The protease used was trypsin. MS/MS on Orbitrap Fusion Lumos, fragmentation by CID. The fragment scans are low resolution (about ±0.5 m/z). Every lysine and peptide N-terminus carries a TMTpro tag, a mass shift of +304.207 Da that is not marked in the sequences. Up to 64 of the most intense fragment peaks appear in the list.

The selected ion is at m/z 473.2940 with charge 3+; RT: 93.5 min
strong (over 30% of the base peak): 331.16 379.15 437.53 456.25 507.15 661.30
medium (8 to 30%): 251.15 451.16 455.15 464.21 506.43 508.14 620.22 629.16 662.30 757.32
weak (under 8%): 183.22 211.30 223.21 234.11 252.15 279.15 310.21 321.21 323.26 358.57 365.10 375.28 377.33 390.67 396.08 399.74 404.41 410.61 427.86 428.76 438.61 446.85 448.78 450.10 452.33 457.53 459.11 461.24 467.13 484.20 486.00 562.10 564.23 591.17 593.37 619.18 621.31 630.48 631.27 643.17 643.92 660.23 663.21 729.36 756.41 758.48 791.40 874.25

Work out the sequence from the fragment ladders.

Precursor m/z 473.2940 at 3+ works out to 1416.860 Da neutral mass.

y-ion ladder, read starting at the C-terminus, from H2O plus a proton (19.018):
y1 451.16: +432.14 = K(+304.21)
y2 564.23: +113.07 = L/I
y3 661.30: +97.07 = P
The whole peptide (MH+) lies 756.57 above the last y ion, matching residues not identified by this step

Series: b; read from: N-terminus; start: a proton (1.007):
b2 507.15: +506.14 = a gap consistent with A + M, or C + V, or D + S, or T + T, after taking off the terminal +304.21
b3 620.22: +113.07 = L/I
b4 757.32: +137.10 = H
MH+ - H2O - last b ion: 642.54 = residues not identified by this step

Reading, N- to C-terminus: {506.14}LHPLK (unresolved stretches are given as masses). I and L are not distinguished.

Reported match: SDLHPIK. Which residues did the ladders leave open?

506.14 Da is [+304.2071]-SD, whose residues add up to 506.266.
Whole peptide: calculated 1416.859 Da, measured 1416.860.

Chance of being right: 0.98
Assignments: 331.16 y3 2+ | 379.15 b4 2+ | 399.74 y4 2+ | 451.16 y1 | 452.33 y1 iso1 | 456.25 y5 2+ | 484.20 b6 2+ | 507.15 b2 | 508.14 b2 iso1 | 564.23 y2 | 620.22 b3 | 621.31 b3 iso1 | 661.30 y3 | 662.30 y3 iso1 | 757.32 b4 | 758.48 b4 iso1